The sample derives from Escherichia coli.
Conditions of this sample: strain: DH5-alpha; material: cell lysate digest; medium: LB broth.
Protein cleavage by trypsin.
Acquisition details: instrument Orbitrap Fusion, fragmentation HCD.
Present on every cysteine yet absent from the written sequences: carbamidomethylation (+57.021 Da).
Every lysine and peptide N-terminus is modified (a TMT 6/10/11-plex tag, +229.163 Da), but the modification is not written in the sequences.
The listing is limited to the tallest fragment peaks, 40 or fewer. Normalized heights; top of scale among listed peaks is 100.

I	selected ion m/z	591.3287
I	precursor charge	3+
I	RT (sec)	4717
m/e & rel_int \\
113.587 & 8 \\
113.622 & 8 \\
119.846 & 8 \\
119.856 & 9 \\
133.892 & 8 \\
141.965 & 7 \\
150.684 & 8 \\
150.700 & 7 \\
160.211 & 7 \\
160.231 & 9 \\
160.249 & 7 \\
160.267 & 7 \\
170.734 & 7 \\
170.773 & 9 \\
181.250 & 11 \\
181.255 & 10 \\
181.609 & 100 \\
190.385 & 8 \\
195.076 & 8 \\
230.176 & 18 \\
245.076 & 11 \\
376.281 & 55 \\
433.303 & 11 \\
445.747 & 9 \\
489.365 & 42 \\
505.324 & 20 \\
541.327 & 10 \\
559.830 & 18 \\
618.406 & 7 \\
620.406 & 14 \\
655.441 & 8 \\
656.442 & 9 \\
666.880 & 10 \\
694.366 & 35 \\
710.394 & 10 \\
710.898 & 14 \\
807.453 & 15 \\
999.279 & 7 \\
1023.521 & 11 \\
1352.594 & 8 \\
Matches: {"FSTELTDEMIK": "99%"}
PTMs: only the fixed ones | Formula: C73[13C]8H132N14[15N]2O25S | Precursor mass error: +9.2 ppm | Explained intensity: 29% | Cleavages seen: 6 of 10 | Taxon: Escherichia coli | Stretches of unproven order: F1-E4, T6-D7
Ions assigned:
y_1 376.281
y_2 489.365
y_3 620.406
b_4 694.366
b_5 807.453
b_7 1023.521